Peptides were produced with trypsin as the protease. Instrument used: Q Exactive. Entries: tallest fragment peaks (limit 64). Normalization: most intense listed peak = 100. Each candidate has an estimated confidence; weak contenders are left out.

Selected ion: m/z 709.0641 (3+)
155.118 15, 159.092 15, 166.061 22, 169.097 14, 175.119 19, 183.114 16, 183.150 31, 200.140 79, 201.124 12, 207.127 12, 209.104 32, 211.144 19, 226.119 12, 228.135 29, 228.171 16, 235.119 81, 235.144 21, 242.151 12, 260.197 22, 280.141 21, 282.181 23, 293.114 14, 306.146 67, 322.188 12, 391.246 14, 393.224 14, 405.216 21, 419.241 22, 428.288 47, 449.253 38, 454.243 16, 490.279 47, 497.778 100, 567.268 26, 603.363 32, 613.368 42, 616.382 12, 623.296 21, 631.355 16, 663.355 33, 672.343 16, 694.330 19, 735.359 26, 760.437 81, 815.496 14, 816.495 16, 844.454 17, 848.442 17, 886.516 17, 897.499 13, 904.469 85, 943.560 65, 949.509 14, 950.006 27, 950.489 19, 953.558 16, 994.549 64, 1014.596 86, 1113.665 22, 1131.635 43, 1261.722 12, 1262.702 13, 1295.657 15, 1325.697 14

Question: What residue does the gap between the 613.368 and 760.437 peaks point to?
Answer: Gap 147.069: phenylalanine (F), residue mass 147.068.

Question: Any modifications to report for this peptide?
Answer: No modifications to list.

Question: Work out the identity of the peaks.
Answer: 260.20 (y2), 428.29 (y4), 613.37 (y6), 760.44 (y7), 897.50 (y8), 449.25 (y8++), 994.55 (y9), 497.78 (y9++), 1295.66 (y11), 949.51 (y17++), 228.17 (b2), 1131.64 (b10), 211.14 (b2-NH3), 280.14 (int(AHA)), 282.18 (int(PIA)), 322.19 (int(IAH)), 393.22 (int(IAHA)), 419.24 (int(PIAH)), 490.28 (int(PIAHA)), 567.27 (int(PHFGQ)), 603.36 (int(PIAHAI)), 159.09 (immonium W), 950.01 (y17++ isotope)

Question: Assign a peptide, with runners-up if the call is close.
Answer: VKPIAHAIWDPHFGQPAIK (confidence 99%)

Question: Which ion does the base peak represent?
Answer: m/z 497.778 is assigned as y9++, that is, the last 9 residues (PHFGQPAIK), charge 2+.

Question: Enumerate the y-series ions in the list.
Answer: y2, y4, y6, y7, y8, y9, y11 and y17.

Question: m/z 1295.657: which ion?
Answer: The annotation at m/z 1295.657 is y11, which stands for the last 11 residues (WDPHFGQPAIK), charge 1+.

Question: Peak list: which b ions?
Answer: b2 and b10.